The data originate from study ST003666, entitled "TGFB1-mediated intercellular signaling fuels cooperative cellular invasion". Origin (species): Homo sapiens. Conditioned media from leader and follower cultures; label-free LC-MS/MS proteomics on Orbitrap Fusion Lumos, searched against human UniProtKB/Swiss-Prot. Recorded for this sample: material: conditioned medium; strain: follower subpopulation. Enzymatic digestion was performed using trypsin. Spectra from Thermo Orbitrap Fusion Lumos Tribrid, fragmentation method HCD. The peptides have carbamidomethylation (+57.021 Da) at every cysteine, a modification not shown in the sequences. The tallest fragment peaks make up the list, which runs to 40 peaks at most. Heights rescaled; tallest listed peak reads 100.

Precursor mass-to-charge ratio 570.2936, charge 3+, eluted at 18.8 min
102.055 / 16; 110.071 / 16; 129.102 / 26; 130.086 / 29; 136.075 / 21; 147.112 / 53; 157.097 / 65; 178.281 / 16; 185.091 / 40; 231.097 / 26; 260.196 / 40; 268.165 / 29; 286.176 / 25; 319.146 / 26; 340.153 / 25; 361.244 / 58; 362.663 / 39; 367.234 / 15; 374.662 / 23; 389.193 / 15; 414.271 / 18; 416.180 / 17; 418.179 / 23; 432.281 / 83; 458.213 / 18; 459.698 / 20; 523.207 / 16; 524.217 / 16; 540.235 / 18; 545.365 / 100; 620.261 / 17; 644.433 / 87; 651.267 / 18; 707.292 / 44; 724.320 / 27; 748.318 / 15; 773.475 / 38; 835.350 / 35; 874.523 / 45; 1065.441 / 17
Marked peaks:
147.112 → y1
260.196 → y2
361.244 → y3
432.281 → y4
545.365 → y5
644.433 → y6
773.475 → y7
874.523 → y8
185.091 → b2
707.292 → b7
835.350 → b8
418.179 → b8++
1065.441 → b10
129.102 → y1-H2O
130.086 → y1-NH3
414.271 → y4-H2O
458.213 → b5-H2O
459.698 → b9-H2O++
524.217 → b10-H2O++
157.097 → a2
231.097 → internal-TE
268.165 → internal-IAT-H2O
286.176 → internal-IAT
389.193 → internal-PGPH
620.261 → internal-PGPHCA
102.055 → immonium E
110.071 → immonium H
Top hit: SPGPHCAQTEVIATLK
Confidence: 0.99
Calculated mass: 1707.8614 Da
Precursor error: -1.4 ppm
Neutral mass: 1707.859 Da
Order not shown by the fragments: S1-P2, G3-A7